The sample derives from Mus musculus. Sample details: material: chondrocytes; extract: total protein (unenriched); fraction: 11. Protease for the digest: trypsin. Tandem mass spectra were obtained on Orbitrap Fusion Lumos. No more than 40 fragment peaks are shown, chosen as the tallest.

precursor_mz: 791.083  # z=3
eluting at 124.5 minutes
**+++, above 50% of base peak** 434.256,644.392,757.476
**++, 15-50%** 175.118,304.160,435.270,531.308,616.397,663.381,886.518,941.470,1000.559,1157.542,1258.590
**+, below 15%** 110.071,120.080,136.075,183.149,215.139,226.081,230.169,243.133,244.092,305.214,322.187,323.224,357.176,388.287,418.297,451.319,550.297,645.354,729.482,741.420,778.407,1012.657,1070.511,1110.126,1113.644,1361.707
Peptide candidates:
1. [TMTpro]-EPLLENLTSEYDLDLFR, high
Mods: a TMTpro tag on the N-terminus; Formula: C101[13C]7H168N22[15N]2O35; Calculated monoisotopic mass: 2370.2279 Da; Bonds covered: 16 of 16; Source protein: Histone acetyltransferase KAT7 (Kat7, Q5SVQ0); Protein's organism: Mus musculus; Order not shown by the fragments: none
Fragment annotation: immonium F (120.080), immonium Y (136.075), y1 (175.118), int LT (215.139), int EN-H2O (226.081), int LE (243.133), int EN (244.092), intact tag (305.214), y2 (322.187), int LEN (357.176), b1 (434.256), y3 (435.270), b2 (531.308), y4 (550.297), a3 (616.397), b3 (644.392), y5 (663.381), a4 (729.482), b4 (757.476), y6 (778.407), b5 (886.518), y7 (941.470), b6 (1000.559), y8 (1070.511), b7 (1113.644), y9 (1157.542), y10 (1258.590)